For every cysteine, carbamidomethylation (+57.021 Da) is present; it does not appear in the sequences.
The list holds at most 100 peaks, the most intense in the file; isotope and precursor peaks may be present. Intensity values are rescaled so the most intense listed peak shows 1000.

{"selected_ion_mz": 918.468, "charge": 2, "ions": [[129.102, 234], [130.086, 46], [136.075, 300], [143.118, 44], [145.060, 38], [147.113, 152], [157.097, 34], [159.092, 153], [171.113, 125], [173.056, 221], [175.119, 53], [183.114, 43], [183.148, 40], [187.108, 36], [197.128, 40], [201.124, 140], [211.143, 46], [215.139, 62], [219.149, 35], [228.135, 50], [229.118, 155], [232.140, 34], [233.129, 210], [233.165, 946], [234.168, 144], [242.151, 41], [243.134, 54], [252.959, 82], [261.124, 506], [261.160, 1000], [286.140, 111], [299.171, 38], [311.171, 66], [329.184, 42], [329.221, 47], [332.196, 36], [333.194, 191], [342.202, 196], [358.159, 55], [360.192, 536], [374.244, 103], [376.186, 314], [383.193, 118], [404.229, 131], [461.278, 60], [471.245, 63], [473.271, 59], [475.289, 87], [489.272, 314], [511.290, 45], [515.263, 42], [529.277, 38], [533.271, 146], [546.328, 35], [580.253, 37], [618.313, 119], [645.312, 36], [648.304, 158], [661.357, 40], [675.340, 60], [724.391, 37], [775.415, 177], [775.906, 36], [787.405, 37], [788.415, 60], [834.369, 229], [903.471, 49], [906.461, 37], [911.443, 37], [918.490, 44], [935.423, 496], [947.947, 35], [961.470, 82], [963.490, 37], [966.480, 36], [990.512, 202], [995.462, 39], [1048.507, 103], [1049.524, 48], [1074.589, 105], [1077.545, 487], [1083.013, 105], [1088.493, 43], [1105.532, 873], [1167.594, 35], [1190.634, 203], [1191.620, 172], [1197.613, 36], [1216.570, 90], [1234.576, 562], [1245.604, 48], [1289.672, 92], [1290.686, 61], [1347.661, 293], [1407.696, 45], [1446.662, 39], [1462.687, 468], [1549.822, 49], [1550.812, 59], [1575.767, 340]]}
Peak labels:
m/z 147.113: y1
m/z 333.194: y2
m/z 404.229: y3
m/z 533.271: y4
m/z 648.304: y5
m/z 834.369: y6
m/z 935.423: y7
m/z 1048.507: y8
m/z 1105.532: y9
m/z 1234.576: y10
m/z 1347.661: y11
m/z 1462.687: y12
m/z 1575.767: y13
m/z 261.160: b2
m/z 374.244: b3
m/z 489.272: b4
m/z 788.415: b7
m/z 129.102: y1-H2O
m/z 130.086: y1-NH3
m/z 515.263: y4-H2O
m/z 1088.493: y9-NH3
m/z 1216.570: y10-H2O
m/z 233.165: a2
m/z 461.278: a4
m/z 143.118: int. GL-CO
m/z 171.113: int. GL
m/z 197.128: int. LT-H2O
m/z 201.124: int. LD-CO
m/z 215.139: int. LT
m/z 229.118: int. LD
m/z 243.134: int. LE
m/z 342.202: int. LDL
m/z 358.159: int. DLE
m/z 376.186: int. FLD
m/z 471.245: int. LDLE
m/z 159.092: imm W
m/z 234.168: a2 M+1
Likeliest peptide: IFLDLEGLTWDEAWK 99%
Molecular formula: C88H126N18O25; Explained intensity: 60%; Backbone bonds with an ion: 13 of 14; Protein's organism: Nematostella vectensis; Order taken from the database: I1-F2

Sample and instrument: The sample is from Nematostella vectensis. Digestion protease: trypsin. These spectra were measured on Q Exactive. Peaks come from MaxQuant's processed lists, in which most multiply charged fragments are given as 1+.